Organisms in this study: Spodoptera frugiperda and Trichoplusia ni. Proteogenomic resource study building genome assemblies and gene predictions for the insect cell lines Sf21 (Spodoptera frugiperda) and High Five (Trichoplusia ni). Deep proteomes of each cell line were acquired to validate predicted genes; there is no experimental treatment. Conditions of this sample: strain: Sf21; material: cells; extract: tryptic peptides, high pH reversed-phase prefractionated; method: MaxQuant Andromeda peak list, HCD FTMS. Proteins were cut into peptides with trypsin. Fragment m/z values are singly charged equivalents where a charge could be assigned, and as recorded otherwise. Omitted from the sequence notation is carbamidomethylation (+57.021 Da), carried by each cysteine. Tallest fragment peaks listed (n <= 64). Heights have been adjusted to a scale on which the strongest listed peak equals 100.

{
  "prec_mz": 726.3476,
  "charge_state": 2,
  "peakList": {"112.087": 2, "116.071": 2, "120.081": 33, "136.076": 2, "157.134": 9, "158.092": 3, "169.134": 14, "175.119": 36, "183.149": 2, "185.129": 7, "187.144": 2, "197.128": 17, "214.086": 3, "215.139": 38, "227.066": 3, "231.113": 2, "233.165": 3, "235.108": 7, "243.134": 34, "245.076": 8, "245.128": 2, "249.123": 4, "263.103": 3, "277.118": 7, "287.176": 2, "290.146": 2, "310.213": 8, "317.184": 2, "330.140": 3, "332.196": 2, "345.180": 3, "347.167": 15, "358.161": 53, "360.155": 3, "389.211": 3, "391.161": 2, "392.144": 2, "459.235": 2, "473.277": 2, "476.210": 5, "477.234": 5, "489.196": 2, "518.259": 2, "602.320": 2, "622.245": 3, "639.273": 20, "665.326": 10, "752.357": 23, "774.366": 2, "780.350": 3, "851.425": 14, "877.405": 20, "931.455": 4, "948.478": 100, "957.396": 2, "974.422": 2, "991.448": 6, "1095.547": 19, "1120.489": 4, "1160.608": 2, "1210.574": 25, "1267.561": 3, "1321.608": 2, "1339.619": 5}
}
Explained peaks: y1 +R at 175.119; y2 +D at 290.146; y3 +V at 389.211; y4 +E at 518.259; y5 +F at 665.326; y6 +D at 780.350; y7 +P at 877.405; y8 +N at 991.448; y9 +E at 1120.489; y10 +F at 1267.561; b2 +AL at 185.129; b3 +F at 332.196; y1-NH3 at 158.092; y8-NH3 at 974.422; a2 at 157.134; internal PDF at 360.155; internal FEN at 391.161; internal DFE at 392.144; internal PDFE at 489.196; R-NH3 immonium at 112.087; F immonium at 120.081
First choice: ALFENPDFEVDR (prob. 90%)
Modifications: none
Elemental formula: C65H94N16O22
Monoisotopic mass: 1450.6729 Da
Error: +5.4 ppm
Bonds covered: 10 of 11
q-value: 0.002
Measured neutral mass: 1450.681 Da
Stretches of unproven order: A1-L2